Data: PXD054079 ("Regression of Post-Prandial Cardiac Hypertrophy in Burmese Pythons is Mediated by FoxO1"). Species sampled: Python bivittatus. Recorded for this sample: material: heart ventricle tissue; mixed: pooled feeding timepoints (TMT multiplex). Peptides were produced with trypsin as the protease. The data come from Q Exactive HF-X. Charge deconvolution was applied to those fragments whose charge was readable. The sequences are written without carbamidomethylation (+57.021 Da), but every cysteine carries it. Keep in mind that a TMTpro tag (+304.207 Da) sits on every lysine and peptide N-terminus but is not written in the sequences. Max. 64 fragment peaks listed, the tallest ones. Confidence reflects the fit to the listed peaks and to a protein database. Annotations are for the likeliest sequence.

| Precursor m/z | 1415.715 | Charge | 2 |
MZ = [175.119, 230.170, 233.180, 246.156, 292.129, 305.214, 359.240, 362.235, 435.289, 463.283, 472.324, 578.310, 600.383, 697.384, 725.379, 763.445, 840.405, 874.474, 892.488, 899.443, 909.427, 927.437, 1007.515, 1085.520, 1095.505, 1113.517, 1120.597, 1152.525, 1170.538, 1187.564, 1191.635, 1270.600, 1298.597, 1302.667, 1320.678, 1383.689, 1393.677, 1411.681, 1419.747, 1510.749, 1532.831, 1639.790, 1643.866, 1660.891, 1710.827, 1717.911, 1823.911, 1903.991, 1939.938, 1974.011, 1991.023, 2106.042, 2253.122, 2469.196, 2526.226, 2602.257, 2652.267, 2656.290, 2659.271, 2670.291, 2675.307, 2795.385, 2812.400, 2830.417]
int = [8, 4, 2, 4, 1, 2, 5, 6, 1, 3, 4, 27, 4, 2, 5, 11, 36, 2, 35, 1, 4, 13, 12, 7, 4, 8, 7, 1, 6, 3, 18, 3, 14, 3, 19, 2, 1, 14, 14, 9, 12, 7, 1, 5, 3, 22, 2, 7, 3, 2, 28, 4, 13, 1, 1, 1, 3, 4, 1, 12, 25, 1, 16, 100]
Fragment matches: 2830.417 is precursor, 840.405 is b5, 892.488 is y7, 1991.023 is y17, 578.310 is b3, 1717.911 is y15, 1320.678 is y11, 1191.635 is y10, 1298.597 is b9, 1419.747 is y12, 1411.681 is b10, 927.437 is b6, 2253.122 is y19, 1007.515 is y8, 1532.831 is y13, 763.445 is y6, 1510.749 is b11, 175.119 is y1, 1113.517 is b7, 1085.520 is a7, 1639.790 is b12, 1903.991 is y16, 1120.597 is y9, 1170.538 is b8, 362.235 is b1, 1660.891 is y14, 359.240 is y3, 725.379 is b4, 1095.505 is b7-H2O, 246.156 is y2, 2656.290 is b21, 2106.042 is y18, 909.427 is b6-H2O, 600.383 is y5, 472.324 is y4, 463.283 is b2, 1710.827 is b13, 1302.667 is y11-H2O, 1270.600 is a9, 305.214 is intact tag, 1823.911 is b14, 1383.689 is a10, 697.384 is a4, 874.474 is y7-H2O, 1974.011 is y17-NH3, 2469.196 is y21, 1643.866 is y14-NH3, 1152.525 is b8-H2O, 435.289 is a2, 1393.677 is b10-H2O, 899.443 is a6, 292.129 is internal-YQ
Proposed sequence: GTDFDSWGQLVEAIDEYQILAR
Estimated probability: 99%
Other possibilities: -
PTMs: only the fixed ones
Molecular formula: C121[13C]7H193N29[15N]2O41
Intensity explained: 88%
Cleavages seen: 21 of 21
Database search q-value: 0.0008
Organism: Python bivittatus
Neutral mass: 2829.415 Da
Residues the ladder does not order: none